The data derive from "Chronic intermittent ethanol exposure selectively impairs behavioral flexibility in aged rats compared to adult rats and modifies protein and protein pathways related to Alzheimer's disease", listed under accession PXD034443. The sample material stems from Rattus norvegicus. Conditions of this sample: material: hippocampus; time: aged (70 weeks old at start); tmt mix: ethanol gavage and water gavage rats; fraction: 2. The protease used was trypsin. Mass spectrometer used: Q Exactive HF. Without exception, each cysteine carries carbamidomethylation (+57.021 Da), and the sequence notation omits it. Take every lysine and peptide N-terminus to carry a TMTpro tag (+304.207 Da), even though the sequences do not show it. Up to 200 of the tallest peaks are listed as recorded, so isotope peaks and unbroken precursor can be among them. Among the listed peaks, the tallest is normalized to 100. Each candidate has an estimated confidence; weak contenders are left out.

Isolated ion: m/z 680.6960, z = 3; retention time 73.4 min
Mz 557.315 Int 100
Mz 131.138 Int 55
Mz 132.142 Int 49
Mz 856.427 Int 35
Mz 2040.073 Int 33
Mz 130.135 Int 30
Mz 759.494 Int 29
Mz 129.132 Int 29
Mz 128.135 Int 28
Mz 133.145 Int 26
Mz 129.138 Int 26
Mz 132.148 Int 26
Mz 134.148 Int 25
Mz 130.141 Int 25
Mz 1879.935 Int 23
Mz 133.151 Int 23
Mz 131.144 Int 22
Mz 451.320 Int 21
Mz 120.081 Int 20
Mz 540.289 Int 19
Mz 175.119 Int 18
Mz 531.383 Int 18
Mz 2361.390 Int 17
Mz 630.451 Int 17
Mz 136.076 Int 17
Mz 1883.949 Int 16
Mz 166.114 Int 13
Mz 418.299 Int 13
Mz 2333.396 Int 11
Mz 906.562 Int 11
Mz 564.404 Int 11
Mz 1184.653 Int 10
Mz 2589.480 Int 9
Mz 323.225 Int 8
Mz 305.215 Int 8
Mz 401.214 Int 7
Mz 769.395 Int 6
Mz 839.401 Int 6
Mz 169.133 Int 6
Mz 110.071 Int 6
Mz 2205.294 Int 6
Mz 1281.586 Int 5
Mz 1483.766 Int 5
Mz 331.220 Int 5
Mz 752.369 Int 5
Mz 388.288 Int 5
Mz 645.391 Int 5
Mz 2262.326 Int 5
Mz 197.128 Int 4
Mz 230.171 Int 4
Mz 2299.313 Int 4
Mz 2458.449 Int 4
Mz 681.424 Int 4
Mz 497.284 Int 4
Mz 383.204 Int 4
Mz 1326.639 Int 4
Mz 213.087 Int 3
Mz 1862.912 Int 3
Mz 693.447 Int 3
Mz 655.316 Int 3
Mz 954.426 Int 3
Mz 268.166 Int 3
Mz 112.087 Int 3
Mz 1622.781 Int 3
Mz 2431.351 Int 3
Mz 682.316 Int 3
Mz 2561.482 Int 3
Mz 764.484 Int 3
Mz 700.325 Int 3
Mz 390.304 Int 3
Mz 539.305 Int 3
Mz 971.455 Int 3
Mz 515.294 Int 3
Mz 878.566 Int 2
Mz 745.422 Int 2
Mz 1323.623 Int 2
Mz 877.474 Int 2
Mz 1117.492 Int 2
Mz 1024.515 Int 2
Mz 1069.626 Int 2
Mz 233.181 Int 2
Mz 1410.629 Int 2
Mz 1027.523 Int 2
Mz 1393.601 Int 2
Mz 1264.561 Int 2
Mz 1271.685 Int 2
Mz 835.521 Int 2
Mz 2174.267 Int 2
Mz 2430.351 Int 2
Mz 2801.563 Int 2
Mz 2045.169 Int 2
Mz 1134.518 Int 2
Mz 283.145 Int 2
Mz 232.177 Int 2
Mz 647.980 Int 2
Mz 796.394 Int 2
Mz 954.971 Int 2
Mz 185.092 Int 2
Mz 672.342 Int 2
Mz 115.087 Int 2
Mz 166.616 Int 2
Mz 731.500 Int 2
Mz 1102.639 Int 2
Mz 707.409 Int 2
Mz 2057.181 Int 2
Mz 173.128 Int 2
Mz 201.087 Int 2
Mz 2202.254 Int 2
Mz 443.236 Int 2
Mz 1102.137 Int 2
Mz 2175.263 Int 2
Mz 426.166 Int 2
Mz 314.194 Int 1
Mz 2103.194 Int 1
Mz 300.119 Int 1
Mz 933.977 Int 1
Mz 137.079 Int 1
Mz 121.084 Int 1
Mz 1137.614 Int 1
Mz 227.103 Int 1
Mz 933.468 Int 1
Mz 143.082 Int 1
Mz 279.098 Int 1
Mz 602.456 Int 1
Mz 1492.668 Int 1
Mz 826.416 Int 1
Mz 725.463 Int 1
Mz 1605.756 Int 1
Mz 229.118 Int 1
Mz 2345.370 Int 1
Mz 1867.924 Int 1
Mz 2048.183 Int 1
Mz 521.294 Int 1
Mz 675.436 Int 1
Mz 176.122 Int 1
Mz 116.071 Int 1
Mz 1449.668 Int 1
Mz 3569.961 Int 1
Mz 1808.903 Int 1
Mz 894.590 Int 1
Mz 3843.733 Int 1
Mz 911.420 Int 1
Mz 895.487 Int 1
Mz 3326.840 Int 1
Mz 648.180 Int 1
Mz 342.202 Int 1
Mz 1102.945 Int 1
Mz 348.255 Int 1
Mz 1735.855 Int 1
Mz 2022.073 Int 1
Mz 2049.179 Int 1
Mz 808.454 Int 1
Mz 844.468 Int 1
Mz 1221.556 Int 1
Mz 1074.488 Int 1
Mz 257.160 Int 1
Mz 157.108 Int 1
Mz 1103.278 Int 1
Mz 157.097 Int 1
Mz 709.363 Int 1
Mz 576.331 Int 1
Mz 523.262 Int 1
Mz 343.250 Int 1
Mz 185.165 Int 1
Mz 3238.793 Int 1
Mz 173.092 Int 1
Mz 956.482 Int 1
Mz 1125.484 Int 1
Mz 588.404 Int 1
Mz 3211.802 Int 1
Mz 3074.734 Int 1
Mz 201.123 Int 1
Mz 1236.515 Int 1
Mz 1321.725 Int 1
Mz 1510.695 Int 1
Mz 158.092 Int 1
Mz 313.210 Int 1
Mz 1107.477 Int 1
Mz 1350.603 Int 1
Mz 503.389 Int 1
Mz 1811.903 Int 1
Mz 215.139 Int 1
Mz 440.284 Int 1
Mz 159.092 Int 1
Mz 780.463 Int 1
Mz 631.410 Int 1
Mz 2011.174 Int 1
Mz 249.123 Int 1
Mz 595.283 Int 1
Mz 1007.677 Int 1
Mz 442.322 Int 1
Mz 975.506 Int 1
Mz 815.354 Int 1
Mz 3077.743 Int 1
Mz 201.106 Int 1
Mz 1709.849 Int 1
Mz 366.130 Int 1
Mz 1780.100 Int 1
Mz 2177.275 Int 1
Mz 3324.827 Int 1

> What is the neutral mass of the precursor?
It is 2039.066 Da, since (m/z − 1.00728) × 3 gives that value.

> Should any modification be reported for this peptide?
No modifications to list.

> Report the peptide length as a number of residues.
It contains 14 residues.

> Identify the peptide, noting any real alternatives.
  LLVEFYDSPDPERR	99%

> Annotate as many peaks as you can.
557.315 [y4]; 131.138 [reporter ion]; 132.142 [reporter ion]; 856.427 [y7]; 2040.073 [p]; 130.135 [reporter ion]; 759.494 [b4]; 129.132 [reporter ion]; 128.135 [reporter ion]; 133.145 [reporter ion]; 129.138 [reporter ion]; 132.148 [reporter ion]; 134.148 [reporter ion]; 130.141 [reporter ion]; 133.151 [reporter ion]; 131.144 [reporter ion]; 120.081 [Imm-F]; 540.289 [y4-NH3]; 175.119 [y1]; 531.383 [b2]; 630.451 [b3]; 136.076 [Imm-Y]; 166.114 [y2^2]; 418.299 [b1]; 906.562 [b5]; 1184.653 [b7]; 305.215 [tag ion]; 769.395 [y6]; 839.401 [y7-NH3]; 1281.586 [y10]; 1483.766 [b10]; 331.220 [y2]; 752.369 [y6-NH3]; 383.204 [int. PER]; 213.087 [int. PD]; 655.316 [y5-NH3]; 954.426 [y8-NH3]; 112.087 [Imm-R-NH3]; 1622.781 [y13]; 390.304 [a1]; 539.305 [y4-H2O]; 971.455 [y8]; 878.566 [a5]; 1117.492 [y9-NH3]; 1069.626 [b6]; 1410.629 [y11]; 1393.601 [y11-NH3]; 1264.561 [y10-NH3]; 1271.685 [b8]; 1134.518 [y9]; 185.092 [int. SP]; 672.342 [y5]; 166.616 [y2^2 isotope]; 731.500 [a4]; 443.236 [y3-NH3]; 426.166 [int. FYD]; 314.194 [y2-NH3]; 300.119 [int. DSP]; 137.079 [Imm-Y isotope]; 121.084 [Imm-F isotope]; 227.103 [int. PE]; 279.098 [int. YD]; 602.456 [a3]; 1492.668 [y12-NH3]; 1605.756 [y13-NH3]; 229.118 [int. VE]; 176.122 [y1 isotope]; 342.202 [int. LVE]; 157.108 [y1-H2O]; 157.097 [int. SP-CO]; 201.123 [int. VE-CO]; 158.092 [y1-NH3]; 313.210 [y2-H2O]; 503.389 [a2]; 595.283 [int. PDPER]; 1709.849 [b12]; 366.130 [int. YDS]

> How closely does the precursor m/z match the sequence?
Theoretical m/z 680.6956; mass error +0.6 ppm.

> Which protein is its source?
1-acylglycerol-3-phosphate O-acyltransferase 5 (Agpat5, A0ABK0M2Y8), residues 292 to 305.

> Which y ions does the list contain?
y1, y2, y4, y5, y6, y7, y8, y9, y10, y11 and y13.

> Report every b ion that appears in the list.
b1, b2, b3, b4, b5, b6, b7, b8, b10 and b12.